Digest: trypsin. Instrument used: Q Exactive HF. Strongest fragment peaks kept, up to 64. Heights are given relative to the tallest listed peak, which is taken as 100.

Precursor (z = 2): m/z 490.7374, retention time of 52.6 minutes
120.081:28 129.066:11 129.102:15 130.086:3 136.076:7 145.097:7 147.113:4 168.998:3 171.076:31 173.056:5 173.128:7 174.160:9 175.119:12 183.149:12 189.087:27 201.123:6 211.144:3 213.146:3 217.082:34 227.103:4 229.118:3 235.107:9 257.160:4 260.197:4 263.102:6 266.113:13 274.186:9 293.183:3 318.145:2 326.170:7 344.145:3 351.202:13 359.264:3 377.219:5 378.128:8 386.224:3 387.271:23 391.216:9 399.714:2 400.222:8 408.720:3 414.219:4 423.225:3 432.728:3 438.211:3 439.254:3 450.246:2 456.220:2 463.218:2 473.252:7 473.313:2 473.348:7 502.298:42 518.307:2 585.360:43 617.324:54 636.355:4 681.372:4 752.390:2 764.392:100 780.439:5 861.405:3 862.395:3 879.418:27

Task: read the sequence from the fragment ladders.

The neutral mass is 979.460 Da for the 2+ precursor at m/z 490.7374.

y series, C-terminal end first, starting from the mass of water plus a proton (19.018):
y1 175.119: +156.101 = R
y2 274.186: +99.067 = V
y3 387.271: +113.085 = L/I
y4 502.298: +115.027 = D
y5 617.324: +115.026 = D
y6 764.392: +147.068 = F
y7 879.418: +115.026 = D
From the final y ion to the whole peptide (MH+): 101.05 = T

The match is the peptide TDFDDIVR. Its calculated mass is 979.461 Da. The steps do not tell L from I, so the letters chosen there are not shown by the ladders.

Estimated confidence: 99%
Fragment assignments: [(120.081, "imm(F)"), (175.119, "y1+"), (189.087, "a2+"), (201.123, "internal-DI-CO"), (217.082, "b2+"), (229.118, "internal-DI"), (235.107, "internal-DF-CO"), (257.160, "y2-NH3+"), (263.102, "internal-DF"), (274.186, "y2+"), (344.145, "internal-DDI"), (378.128, "internal-DFD"), (387.271, "y3+"), (502.298, "y4+"), (617.324, "y5+"), (764.392, "y6+"), (861.405, "y7-H2O+"), (862.395, "y7-NH3+"), (879.418, "y7+")]